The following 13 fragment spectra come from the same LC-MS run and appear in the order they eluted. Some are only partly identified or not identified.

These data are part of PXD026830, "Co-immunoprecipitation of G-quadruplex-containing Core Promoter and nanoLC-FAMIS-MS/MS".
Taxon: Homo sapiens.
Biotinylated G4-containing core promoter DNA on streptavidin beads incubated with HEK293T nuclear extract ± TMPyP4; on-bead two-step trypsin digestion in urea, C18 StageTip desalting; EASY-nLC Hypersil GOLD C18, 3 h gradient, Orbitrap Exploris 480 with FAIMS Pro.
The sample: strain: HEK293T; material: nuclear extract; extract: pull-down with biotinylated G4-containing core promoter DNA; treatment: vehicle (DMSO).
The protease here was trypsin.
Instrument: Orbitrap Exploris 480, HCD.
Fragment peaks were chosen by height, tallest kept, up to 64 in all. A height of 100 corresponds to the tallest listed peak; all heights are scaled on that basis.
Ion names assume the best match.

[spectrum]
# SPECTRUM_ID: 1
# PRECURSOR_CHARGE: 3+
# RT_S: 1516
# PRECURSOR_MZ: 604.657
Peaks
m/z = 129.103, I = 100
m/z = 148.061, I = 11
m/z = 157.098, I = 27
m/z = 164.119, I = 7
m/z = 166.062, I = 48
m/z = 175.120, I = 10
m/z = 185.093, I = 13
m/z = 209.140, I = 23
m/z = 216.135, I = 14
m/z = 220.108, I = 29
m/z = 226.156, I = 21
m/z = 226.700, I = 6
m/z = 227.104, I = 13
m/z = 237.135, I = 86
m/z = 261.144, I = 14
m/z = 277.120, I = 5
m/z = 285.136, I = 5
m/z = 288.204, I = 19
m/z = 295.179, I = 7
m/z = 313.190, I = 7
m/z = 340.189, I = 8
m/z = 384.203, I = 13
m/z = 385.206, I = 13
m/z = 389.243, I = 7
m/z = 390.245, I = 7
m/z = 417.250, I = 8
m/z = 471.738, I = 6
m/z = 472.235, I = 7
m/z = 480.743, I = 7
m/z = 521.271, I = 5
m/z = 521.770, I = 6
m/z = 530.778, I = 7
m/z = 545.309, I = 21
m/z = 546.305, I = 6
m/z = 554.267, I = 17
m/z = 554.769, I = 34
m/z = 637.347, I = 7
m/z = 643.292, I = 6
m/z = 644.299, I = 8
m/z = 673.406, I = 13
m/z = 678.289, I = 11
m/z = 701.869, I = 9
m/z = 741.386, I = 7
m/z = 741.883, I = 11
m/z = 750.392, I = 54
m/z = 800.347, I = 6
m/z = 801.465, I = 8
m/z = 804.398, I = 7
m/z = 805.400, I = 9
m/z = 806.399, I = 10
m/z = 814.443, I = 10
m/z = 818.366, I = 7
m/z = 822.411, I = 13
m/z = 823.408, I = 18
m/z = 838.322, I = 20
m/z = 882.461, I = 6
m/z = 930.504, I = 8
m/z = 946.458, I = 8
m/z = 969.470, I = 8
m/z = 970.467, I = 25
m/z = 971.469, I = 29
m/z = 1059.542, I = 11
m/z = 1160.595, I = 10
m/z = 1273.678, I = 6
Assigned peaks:
175.120  y1 +R
288.204  y2 +I
417.250  y3 +E
545.309  y4 +Q
673.406  y5 +K
801.465  y6 +Q
930.504  y7 +E
1059.542  y8 +E
1160.595  y9 +T
1273.678  y10 +L
637.347  y10^2
701.869  y11^2 +E
750.392  y12^2 +P
814.443  y13^2 +K
185.093  b2 +SP
313.190  b3 +K
157.098  b3^2
882.461  b8
521.770  y8-17^2
741.386  y12-18^2
741.883  y12-17^2
295.179  b3-18
521.271  b5-18
261.144  b5-18^2
340.189  int(PEL)
Peptide candidates: {"SPKPELTEEQKQEIR": "99%"}
PTMs: none
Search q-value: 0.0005
Residues whose order the peaks leave open: S1-P2

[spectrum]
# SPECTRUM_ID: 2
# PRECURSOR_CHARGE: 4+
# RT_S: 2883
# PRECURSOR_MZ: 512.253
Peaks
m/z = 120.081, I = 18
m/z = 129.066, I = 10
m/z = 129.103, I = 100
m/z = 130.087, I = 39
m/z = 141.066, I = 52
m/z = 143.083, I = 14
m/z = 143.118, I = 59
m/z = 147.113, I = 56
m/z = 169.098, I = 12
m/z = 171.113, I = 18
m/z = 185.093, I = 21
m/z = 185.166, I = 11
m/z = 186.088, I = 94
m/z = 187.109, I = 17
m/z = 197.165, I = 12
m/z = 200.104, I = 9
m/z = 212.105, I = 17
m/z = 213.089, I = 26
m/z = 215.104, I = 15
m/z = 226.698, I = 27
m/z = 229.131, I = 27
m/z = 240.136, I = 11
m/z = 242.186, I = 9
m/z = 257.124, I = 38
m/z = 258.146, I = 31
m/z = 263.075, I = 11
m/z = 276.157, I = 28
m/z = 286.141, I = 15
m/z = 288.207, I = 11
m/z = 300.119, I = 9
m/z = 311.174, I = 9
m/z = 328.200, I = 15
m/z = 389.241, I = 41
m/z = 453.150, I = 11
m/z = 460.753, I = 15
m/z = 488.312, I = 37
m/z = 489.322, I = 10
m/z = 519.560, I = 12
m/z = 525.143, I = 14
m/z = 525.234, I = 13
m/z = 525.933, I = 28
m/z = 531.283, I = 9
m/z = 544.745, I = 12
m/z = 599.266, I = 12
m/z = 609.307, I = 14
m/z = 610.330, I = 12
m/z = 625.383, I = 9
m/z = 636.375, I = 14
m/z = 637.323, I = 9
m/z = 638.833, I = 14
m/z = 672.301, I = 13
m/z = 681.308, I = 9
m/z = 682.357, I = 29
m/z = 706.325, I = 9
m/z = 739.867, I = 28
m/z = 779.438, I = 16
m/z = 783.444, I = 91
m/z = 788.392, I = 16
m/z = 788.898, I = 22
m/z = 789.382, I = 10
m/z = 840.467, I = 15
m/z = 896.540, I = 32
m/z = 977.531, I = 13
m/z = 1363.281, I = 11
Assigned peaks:
147.113  y1 +K
276.157  y2 +E
389.241  y3 +L
488.312  y4 +V
783.444  y7 +SAH
977.531  y8 +H(cam)
610.330  y10^2 +LE
638.833  y11^2 +G
682.357  y12^2 +S
739.867  y13^2 +D
788.392  y14^2 +P
525.933  y14^3
186.088  b3 +GGA
257.124  b4 +A
129.103  y1-18
130.087  y1-17
258.146  y2-18
229.131  a4
129.066  int(GA)
143.083  int(AA)
143.118  int(AV-28)
171.113  int(AV)
185.093  int(DP-28)
187.109  int(VD-28)
200.104  int(GAA)
213.089  int(DP)
215.104  int(VD)
286.141  int(AVD)
300.119  int(PDS)
599.266  int(PDSGLE)
788.898  y14^2 M+1
Peptide candidates: {"GGAAVDPDSGLEH(cam)SAHVLEK": "30%", "GGAAVDPDSGLEHSAH(cam)VLEK": "25%", "GGAAVDPDSGLE(cam)HSAHVLEK": "20%", "another sequence or form": "25%"}

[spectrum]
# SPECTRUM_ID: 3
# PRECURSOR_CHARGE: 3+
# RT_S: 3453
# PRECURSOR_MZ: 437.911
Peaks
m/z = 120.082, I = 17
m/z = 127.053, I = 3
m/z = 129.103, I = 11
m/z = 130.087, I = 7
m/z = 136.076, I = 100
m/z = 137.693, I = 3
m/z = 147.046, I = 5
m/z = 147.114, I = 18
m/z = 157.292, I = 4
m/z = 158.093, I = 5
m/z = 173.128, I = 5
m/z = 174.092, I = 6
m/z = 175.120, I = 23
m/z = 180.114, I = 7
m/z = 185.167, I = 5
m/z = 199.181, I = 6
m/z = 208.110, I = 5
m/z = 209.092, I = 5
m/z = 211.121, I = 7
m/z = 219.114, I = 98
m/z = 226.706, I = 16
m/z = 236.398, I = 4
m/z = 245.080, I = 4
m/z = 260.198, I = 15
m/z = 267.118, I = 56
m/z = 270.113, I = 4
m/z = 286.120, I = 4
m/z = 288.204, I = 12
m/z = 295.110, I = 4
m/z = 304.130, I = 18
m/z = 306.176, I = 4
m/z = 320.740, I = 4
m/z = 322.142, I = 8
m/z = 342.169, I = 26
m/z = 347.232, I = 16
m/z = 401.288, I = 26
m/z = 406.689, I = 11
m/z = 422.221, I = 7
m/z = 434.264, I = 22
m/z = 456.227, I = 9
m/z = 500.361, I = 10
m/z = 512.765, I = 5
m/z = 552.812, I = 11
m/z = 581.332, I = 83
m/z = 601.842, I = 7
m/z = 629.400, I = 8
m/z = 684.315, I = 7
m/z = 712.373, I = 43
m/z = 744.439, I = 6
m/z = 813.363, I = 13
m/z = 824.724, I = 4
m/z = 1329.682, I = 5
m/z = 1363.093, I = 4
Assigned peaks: none
Peptide candidates: no confident match

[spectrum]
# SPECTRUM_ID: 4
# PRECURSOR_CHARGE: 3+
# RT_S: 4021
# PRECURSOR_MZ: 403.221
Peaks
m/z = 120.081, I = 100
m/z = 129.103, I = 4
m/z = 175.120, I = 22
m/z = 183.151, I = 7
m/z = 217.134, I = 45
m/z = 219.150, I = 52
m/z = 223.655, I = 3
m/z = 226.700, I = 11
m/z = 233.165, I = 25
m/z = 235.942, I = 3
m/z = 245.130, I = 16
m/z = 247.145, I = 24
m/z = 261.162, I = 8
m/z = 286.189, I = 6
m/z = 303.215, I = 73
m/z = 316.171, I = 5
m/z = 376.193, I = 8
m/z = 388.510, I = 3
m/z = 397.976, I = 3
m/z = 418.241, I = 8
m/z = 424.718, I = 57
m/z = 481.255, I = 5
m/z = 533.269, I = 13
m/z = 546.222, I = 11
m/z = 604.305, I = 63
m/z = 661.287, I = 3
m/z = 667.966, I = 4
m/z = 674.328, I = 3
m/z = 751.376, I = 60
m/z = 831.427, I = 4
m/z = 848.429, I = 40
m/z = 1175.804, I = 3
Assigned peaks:
175.120  y1 +R
303.215  y2 +K
418.241  y3 +D
533.269  y4 +D
604.305  y5 +A
751.376  y6 +F
376.193  y6^2
848.429  y7 +P
424.718  y7^2
481.255  y8^2 +L
247.145  b2 +VF
286.189  y2-17
219.150  a2
217.134  int(PF-28)
233.165  int(FL-28)
245.130  int(PF)
261.162  int(FL)
546.222  int(PFADD)
120.081  imm F
Peptide candidates: {"VFLPFADDKR": "99%"}
PTMs: none
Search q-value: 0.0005
Residues whose order the peaks leave open: V1-F2

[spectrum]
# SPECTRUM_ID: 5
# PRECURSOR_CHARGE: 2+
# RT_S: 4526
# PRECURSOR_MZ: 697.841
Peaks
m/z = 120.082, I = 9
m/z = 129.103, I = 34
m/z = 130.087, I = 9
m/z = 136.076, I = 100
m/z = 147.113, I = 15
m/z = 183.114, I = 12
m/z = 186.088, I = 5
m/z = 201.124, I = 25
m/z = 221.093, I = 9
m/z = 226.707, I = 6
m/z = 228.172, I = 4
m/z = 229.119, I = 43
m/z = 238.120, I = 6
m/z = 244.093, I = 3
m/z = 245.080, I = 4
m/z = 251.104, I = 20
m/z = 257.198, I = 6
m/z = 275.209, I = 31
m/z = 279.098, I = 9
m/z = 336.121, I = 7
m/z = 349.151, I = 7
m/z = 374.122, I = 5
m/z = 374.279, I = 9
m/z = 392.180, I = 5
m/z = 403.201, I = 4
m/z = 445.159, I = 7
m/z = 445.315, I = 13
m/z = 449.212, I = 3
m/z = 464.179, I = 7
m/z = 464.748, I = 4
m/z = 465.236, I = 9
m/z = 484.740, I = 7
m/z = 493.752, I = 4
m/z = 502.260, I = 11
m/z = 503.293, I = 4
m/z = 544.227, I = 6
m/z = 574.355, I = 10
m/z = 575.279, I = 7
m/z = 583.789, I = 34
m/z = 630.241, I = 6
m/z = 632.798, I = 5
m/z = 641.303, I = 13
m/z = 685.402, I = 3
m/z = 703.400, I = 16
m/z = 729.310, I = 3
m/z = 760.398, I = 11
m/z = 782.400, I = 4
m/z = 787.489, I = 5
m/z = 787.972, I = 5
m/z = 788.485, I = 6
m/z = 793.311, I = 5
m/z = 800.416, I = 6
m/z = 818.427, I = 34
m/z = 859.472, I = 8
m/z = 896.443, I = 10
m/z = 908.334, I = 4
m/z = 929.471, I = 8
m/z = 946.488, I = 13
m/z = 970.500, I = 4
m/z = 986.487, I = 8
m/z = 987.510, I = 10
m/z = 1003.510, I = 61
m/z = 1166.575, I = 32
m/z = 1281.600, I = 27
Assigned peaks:
147.113  y1 +K
275.209  y2 +K
374.279  y3 +V
445.315  y4 +A
574.355  y5 +E
703.400  y6 +E
818.427  y7 +D
946.488  y8 +Q
1003.510  y9 +G
502.260  y9^2
1166.575  y10 +Y
583.789  y10^2
1281.600  y11 +D
641.303  y11^2
229.119  b2 +ID
392.180  b3 +Y
129.103  y1-18
130.087  y1-17
257.198  y2-18
800.416  y7-18
929.471  y8-17
464.748  y8-18^2
465.236  y8-17^2
986.487  y9-17
575.279  y10-17^2
632.798  y11-17^2
201.124  a2
186.088  int(GQ)
221.093  int(YG)
228.172  int(VK)
244.093  int(QD)
245.080  int(DE)
251.104  int(DY-28)
279.098  int(DY)
336.121  int(DYG)
349.151  int(YGQ)
374.122  int(DEE)
445.159  int(DEEA)
464.179  int(DYGQ)
136.076  imm Y
Peptide candidates: {"IDYGQDEEAVKK": "99%"}
PTMs: none
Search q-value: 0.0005
Residues whose order the peaks leave open: none

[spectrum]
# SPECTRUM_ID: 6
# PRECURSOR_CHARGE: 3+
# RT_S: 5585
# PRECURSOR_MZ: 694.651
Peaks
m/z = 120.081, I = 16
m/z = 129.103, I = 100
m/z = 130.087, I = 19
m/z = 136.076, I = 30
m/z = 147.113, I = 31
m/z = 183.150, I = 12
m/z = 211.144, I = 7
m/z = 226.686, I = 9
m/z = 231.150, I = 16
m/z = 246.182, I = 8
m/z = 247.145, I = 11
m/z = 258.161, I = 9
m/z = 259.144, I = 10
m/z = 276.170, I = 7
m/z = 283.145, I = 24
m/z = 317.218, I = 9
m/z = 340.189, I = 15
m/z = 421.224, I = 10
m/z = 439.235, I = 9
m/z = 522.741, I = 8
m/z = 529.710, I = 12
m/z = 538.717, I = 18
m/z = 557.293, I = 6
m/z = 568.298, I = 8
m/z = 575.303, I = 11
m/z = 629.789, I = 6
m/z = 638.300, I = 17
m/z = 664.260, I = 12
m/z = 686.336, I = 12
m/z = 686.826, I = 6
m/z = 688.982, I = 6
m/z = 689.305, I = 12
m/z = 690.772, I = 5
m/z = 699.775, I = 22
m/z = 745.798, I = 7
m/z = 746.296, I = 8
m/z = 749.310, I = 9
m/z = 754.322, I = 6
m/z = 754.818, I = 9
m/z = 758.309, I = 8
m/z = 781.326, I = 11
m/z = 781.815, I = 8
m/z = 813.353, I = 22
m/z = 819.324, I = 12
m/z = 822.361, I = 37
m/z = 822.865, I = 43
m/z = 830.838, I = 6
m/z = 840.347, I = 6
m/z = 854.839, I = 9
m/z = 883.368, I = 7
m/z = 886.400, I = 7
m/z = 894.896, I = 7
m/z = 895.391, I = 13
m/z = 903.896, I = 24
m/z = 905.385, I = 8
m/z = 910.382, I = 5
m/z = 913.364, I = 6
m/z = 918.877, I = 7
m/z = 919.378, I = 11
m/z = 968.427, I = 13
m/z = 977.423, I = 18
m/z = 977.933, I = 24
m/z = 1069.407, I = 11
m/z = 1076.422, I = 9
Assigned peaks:
147.113  y1 +K
246.182  y2 +V
317.218  y3 +A
575.303  y5 +EE
913.364  y8 +GQD(ca)
1076.422  y9 +Y
538.717  y9^2
822.361  y14^2
903.896  y15^2 +Y
977.423  y16^2 +F
276.170  b2 +KF
439.235  b3 +Y
754.322  b12^2
883.368  b14^2 +EE
918.877  b15^2 +A
968.427  b16^2 +V
129.103  y1-18
130.087  y1-17
557.293  y5-18
529.710  y9-18^2
813.353  y14-18^2
894.896  y15-18^2
895.391  y15-17^2
258.161  b2-18
259.144  b2-17
421.224  b3-18
745.798  b12-17^2
910.382  b15-17^2
688.982  p-17^3
183.150  int(PL-28)
211.144  int(PL)
340.189  int(PLE)
568.298  int(PLEID)
120.081  imm F
136.076  imm Y
746.296  b12-17^2 M+1
754.818  b12^2 M+1
822.865  y14^2 M+1
919.378  b15^2 M+1
977.933  y16^2 M+1
Peptide candidates: {"KFYPLEIDYGQDEEAVK and a calcium ion in place of two protons (+37.947 Da), position not fixed by the fragments": "90%"}

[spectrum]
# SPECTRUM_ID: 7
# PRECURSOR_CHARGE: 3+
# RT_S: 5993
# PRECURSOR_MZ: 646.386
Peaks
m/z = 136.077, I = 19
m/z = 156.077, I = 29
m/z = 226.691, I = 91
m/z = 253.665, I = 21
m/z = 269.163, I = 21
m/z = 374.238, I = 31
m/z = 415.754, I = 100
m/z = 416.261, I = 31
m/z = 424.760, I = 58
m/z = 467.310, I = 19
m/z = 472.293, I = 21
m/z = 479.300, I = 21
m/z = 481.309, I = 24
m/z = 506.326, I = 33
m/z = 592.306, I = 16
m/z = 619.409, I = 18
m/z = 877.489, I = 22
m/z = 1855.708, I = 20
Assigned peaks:
156.077  y1 +H
269.163  y2 +L
479.300  y4 +PL
877.489  y8
506.326  b4
253.665  b4^2
619.409  b5 +L
374.238  b6^2 +Q
424.760  b7^2 +T
481.309  b8^2 +L
415.754  b7-18^2
472.293  b8-18^2
Peptide candidates: {"RLVHLQTLVLNGNPLLH": "99%"}
PTMs: none
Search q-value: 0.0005
Residues whose order the peaks leave open: R1-H4, L10-N13, P14-L15

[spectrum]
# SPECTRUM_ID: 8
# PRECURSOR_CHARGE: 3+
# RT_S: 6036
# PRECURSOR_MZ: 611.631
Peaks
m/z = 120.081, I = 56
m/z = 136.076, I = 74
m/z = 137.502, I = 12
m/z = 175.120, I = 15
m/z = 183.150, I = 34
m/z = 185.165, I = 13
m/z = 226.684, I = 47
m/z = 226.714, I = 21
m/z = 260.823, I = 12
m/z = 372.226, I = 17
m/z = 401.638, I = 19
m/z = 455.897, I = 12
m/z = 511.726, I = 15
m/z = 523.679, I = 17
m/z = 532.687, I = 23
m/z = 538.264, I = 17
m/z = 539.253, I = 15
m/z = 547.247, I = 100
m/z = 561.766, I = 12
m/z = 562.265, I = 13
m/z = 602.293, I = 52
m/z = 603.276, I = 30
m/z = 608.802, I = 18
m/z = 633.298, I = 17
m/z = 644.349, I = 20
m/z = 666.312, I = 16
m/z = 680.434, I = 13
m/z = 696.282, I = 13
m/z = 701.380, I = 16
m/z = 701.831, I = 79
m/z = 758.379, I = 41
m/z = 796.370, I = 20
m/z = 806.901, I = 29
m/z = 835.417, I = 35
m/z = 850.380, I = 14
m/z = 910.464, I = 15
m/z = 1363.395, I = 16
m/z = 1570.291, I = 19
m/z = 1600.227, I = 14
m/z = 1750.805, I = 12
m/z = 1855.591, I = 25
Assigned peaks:
175.120  y1 +R
633.298  y5
796.370  y6 +Y
666.312  y11^2
701.831  y12^2 +A
758.379  y13^2 +I
806.901  y14^2 +P
835.417  y15^2 +G
136.076  imm Y
Peptide candidates: {"YGPIADVSIVYDQQSR with a sodium ion in place of a proton (+21.982 Da) (unlocalised)": "90%"}

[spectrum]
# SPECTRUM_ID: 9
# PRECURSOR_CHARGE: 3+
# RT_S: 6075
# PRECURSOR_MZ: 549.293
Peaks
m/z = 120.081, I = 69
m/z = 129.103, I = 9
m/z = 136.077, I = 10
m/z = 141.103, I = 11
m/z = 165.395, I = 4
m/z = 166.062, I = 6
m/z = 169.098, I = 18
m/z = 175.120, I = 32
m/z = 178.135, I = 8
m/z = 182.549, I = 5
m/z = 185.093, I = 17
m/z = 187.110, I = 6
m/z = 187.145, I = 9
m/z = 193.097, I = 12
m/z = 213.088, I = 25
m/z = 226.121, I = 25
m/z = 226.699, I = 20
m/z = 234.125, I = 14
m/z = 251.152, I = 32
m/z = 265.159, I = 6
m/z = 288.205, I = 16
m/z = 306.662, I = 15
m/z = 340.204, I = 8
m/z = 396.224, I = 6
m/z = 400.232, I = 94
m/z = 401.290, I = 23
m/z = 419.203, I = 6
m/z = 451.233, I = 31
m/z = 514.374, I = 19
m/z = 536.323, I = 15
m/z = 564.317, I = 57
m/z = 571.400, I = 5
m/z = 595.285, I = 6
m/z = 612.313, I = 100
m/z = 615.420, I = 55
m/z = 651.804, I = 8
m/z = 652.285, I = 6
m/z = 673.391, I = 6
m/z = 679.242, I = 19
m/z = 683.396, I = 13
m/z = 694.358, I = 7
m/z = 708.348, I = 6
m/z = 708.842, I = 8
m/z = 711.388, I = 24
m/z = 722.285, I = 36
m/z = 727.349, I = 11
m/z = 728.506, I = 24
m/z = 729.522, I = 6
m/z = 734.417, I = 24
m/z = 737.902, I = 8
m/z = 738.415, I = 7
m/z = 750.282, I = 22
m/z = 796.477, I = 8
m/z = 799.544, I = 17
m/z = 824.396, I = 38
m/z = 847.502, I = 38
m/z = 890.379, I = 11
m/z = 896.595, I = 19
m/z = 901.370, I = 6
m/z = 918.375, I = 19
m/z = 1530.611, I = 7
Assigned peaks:
175.120  y1 +R
288.205  y2 +I
401.290  y3 +L
514.374  y4 +L
615.420  y5 +T
728.506  y6 +I
799.544  y7 +A
896.595  y8 +P
737.902  y14^2
679.242  b7
750.282  b8 +A
918.375  b10 +PA
722.285  a8
890.379  a10
226.121  int(GAP)
Peptide candidates: {"GNENANGAPAITLLIR with a sodium ion in place of a proton (+21.982 Da) (unlocalised)": "90%"}

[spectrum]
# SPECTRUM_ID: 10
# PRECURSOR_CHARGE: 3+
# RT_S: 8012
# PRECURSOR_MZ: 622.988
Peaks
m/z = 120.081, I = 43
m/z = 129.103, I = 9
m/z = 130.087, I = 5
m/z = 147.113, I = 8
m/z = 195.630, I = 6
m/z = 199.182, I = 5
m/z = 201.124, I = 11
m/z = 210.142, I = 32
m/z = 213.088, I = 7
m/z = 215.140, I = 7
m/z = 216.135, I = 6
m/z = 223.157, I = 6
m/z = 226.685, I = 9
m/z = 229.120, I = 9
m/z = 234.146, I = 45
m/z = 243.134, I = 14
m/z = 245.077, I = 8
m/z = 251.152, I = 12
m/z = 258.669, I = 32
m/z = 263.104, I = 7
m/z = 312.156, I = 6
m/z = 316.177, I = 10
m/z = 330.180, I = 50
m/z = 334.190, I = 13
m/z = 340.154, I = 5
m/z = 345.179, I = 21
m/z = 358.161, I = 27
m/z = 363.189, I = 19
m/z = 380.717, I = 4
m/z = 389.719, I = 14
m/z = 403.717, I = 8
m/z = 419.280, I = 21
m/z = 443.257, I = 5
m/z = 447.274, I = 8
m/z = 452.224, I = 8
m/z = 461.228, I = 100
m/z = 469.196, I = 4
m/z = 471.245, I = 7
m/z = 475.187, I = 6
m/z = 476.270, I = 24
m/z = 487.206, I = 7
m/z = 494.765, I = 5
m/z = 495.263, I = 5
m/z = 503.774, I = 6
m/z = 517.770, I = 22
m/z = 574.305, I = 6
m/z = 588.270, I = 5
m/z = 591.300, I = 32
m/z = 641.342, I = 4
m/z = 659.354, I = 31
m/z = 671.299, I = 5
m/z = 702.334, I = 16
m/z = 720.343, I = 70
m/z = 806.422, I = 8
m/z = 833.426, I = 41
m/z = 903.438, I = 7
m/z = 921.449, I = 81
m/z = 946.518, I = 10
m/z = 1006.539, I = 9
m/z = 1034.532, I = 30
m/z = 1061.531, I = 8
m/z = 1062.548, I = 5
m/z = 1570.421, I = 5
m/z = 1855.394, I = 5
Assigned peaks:
147.113  y1 +K
720.343  y5
833.426  y6 +I
946.518  y7 +L
921.449  b7
461.228  b7^2
1034.532  b8 +L
517.770  b8^2
574.305  b9^2 +I
129.103  y1-18
130.087  y1-17
903.438  b7-18
452.224  b7-18^2
1006.539  a8
120.081  imm F
Peptide candidates: {"LRFETYQ(-nh3)LIWQQMK": "35%", "another sequence or form": "65%"}

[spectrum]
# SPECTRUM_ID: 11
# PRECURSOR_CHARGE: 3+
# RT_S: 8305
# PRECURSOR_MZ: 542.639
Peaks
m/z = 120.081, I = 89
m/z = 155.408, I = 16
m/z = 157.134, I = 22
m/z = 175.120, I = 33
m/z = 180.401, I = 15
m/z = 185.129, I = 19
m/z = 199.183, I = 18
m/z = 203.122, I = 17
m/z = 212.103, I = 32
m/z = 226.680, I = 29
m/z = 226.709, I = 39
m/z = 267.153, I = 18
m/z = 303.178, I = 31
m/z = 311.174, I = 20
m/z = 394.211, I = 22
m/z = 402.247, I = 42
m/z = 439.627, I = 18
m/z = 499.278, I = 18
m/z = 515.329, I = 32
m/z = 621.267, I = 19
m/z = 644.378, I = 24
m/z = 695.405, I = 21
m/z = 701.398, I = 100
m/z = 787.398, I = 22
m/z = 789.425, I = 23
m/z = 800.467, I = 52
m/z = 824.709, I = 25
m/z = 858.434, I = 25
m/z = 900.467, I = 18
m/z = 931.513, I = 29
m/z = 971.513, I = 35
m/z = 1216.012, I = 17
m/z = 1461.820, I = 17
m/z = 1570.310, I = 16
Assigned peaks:
175.120  y1 +R
303.178  y3 +GA
402.247  y4 +V
515.329  y5 +L
644.378  y6 +E
701.398  y7 +G
800.467  y8 +V
931.513  y9 +M
185.129  b2 +IA
695.405  b7
157.134  a2
212.103  int(PN)
311.174  int(PNV)
Peptide candidates: {"IAPNVTVMVGELVGAR": "99%"}
PTMs: none
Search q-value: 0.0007
Residues whose order the peaks leave open: I1-A2, P3-V7, G14-A15

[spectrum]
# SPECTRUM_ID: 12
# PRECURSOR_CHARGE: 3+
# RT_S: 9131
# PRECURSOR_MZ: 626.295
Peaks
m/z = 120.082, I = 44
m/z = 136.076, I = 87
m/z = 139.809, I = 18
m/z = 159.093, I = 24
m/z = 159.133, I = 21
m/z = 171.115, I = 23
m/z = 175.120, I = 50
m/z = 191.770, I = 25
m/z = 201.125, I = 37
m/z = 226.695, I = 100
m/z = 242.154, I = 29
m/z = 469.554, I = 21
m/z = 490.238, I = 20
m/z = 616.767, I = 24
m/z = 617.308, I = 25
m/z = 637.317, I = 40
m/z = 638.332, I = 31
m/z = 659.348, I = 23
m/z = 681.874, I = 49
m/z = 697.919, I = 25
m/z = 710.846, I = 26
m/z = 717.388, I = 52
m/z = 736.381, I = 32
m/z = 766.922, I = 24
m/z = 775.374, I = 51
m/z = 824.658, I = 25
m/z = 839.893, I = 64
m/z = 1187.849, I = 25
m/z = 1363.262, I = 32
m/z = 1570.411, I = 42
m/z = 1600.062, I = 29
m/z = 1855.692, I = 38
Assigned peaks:
175.120  y1 +R
490.238  y3 +WE
637.317  y4 +F
736.381  y5 +V
710.846  y11^2
775.374  y12^2 +E
839.893  y13^2 +E
171.115  a2
120.082  imm F
136.076  imm Y
159.093  imm W
Peptide candidates: {"TPEEVIEYSAVFWER, carrying a sodium ion in place of a proton (+21.982 Da) at an undetermined site": "90%"}

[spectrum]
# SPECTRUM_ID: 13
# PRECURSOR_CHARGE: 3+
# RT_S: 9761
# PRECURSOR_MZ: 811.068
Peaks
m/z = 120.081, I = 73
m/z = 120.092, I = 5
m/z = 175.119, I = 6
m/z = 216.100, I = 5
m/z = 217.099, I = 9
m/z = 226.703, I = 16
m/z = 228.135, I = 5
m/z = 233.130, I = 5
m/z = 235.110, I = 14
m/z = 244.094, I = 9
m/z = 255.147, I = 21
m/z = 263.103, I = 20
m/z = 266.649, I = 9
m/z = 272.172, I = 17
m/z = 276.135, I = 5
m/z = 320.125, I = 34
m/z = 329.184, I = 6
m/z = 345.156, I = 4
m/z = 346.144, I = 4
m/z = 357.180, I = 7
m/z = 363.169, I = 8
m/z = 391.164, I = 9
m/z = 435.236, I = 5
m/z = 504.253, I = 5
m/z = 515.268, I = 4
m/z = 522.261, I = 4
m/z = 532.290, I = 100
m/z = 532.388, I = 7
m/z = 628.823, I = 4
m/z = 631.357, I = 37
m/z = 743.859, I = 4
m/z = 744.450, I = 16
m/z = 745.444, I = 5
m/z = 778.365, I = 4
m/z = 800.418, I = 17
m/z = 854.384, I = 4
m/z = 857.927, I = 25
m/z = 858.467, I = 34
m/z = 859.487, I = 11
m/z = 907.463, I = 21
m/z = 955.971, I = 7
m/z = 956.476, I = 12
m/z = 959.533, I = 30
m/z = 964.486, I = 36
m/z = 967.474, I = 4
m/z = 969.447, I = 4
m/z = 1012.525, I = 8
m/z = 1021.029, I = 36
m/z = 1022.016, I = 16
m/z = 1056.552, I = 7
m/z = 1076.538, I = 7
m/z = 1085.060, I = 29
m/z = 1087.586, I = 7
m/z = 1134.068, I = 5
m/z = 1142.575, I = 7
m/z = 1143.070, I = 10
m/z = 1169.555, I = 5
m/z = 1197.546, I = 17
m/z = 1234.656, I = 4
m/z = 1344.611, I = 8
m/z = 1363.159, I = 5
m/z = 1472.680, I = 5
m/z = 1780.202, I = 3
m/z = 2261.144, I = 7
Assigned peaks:
175.119  y1 +R
272.172  y2 +P
435.236  y3 +Y
532.290  y4 +P
266.649  y4^2
631.357  y5 +V
744.450  y6 +L
959.533  y8 +TN
1087.586  y9 +Q
1234.656  y10 +F
743.859  y12^2 +TE(na)
800.418  y13^2 +L
857.927  y14^2 +D
907.463  y15^2 +V
964.486  y16^2 +N
1021.029  y17^2 +L
1056.552  y18^2 +A
1085.060  y19^2 +G
1142.575  y20^2 +D
263.103  b2 +FD
320.125  b3 +G
391.164  b4 +A
504.253  b5 +L
1197.546  b11
1344.611  b12 +F
1472.680  b13 +Q
255.147  y2-17
515.268  y4-17
955.971  y16-17^2
1012.525  y17-17^2
1076.538  y19-17^2
1134.068  y20-17^2
235.110  a2
363.169  a4
1169.555  a11
216.100  int(TN)
228.135  int(LN)
244.094  int(DGA)
276.135  int(FQ)
329.184  int(TNL)
357.180  int(DGAL)
120.081  imm F
956.476  y16-17^2 M+1
1143.070  y20^2 M+1
Peptide candidates: {"FDGALNVDLTEFQTNLVPYPR, carrying a sodium ion in place of a proton (+21.982 Da) at an undetermined site": "90%"}